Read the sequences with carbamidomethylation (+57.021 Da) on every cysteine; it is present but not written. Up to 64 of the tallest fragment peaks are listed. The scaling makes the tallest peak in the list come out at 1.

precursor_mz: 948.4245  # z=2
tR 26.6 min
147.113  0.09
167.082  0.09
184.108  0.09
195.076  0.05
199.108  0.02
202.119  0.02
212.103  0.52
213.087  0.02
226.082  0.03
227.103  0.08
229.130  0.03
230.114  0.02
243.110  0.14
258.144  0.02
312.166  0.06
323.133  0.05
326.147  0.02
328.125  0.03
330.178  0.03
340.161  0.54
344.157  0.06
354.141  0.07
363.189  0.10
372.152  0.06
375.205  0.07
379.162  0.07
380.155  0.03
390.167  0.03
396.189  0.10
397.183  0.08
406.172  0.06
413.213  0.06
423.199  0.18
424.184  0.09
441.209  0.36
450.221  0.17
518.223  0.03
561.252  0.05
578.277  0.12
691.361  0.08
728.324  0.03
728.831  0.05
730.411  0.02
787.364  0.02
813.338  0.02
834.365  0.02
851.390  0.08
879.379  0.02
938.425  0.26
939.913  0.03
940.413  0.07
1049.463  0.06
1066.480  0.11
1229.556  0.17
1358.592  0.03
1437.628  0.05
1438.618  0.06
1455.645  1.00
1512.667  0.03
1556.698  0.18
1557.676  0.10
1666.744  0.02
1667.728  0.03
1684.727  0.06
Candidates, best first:
1. PNQTPEYQSCIQSSEK - 99%
Mods: only the fixed ones | Chemical formula: C78H122N22O31S | Error: -1.2 ppm | Matched intensity: 86% | Cleavages seen: 13 of 15 | Species: Myxococcus xanthus | Observed mass: 1894.834 Da
Assignments:
y1+: 147.113
a2+: 184.108
b2-NH3+: 195.076
int TP: 199.108
int QT-CO: 202.119
b2+: 212.103
int PE: 227.103
int QT: 230.114
int NQ: 243.110
y2-H2O+: 258.144
a3+: 312.166
b3-NH3+: 323.133
int NQT-H2O: 326.147
b3+: 340.161
int NQT: 344.157
y3+: 363.189
int PEY-H2O: 372.152
int YQS: 379.162
int PEY: 390.167
a4+: 413.213
b4-H2O+: 423.199
b4-NH3+: 424.184
b4+: 441.209
y4+: 450.221
int PEYQ: 518.223
y5-NH3+: 561.252
y5+: 578.277
y6+: 691.361
y12++: 728.324
y12++ 13C: 728.831
b7-NH3+: 813.338
y7-NH3+: 834.365
y7+: 851.390
y8+: 938.425
precursor-NH3++: 939.913
b8-H2O+: 940.413
y9-NH3+: 1049.463
y9+: 1066.480
y10+: 1229.556
y11+: 1358.592
y12-H2O+: 1437.628
y12-NH3+: 1438.618
y12+: 1455.645
y13+: 1556.698
y14-H2O+: 1666.744
y14-NH3+: 1667.728

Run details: Sample origin: Myxococcus xanthus DK 1622. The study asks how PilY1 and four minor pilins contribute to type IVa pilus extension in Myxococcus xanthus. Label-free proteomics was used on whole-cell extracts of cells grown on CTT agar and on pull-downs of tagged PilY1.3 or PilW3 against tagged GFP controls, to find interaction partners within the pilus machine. Sample conditions: strain: DK1622 derivative. Peptides were produced with trypsin as the protease. Instrument = Q Exactive.